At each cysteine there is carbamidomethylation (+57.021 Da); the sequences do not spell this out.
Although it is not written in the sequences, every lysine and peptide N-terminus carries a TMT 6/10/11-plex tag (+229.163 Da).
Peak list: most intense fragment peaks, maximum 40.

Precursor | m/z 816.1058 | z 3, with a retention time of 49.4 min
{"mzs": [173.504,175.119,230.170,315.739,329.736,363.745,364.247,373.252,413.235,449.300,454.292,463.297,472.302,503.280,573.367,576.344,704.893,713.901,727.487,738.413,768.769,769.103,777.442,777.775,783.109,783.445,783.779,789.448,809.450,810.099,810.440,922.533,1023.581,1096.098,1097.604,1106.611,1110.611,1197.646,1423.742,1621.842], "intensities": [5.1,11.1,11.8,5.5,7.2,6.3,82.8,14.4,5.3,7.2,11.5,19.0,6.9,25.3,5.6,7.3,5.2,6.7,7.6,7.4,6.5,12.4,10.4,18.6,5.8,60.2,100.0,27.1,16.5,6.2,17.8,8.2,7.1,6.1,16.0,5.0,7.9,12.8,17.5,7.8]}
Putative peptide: AKS(ph)PTPESSTIASYVTLR (0.98)
Mods: phosphorylation on S3
Monoisotopic mass: 2445.2922 Da
Precursor error: +1.4 ppm
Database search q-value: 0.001
Protein match: Pleckstrin homology domain-containing family A member 5 (PLEKHA5, Q9HAU0)
Protein positions: 853-870
Order not fixed by the main ion series: A1-K2, P4-E7, S9-I11, S13-L17
Assigned peaks:
175.119 y1
738.413 y6
809.450 y7
1110.611 y10
1197.646 y11
1621.842 y15
329.736 b2^2
413.235 b3^2
727.487 b3-H3PO4
364.247 b3-H3PO4^2
463.297 b5-H3PO4^2
503.280 b5-H2O^2
576.344 b7-H3PO4^2
713.901 b10-H3PO4^2
783.445 prec-H3PO4^3
810.099 prec-H2O^3
230.170 cleaved tag
783.779 prec-H3PO4^3+i
810.440 prec-H2O^3+i

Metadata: The biological source of the sample is Homo sapiens. Conditions of this sample: material: pituitary tumour tissue; clinical group: non-functioning pituitary tumour; extract: TiO2 phosphopeptide enrichment; tmt channels: non-invasive/non-recurrent (126), invasive (127, 129), recurrent (130); fraction: bRPLC fraction 8. The digestion used trypsin. Instrument: LTQ Orbitrap, HCD.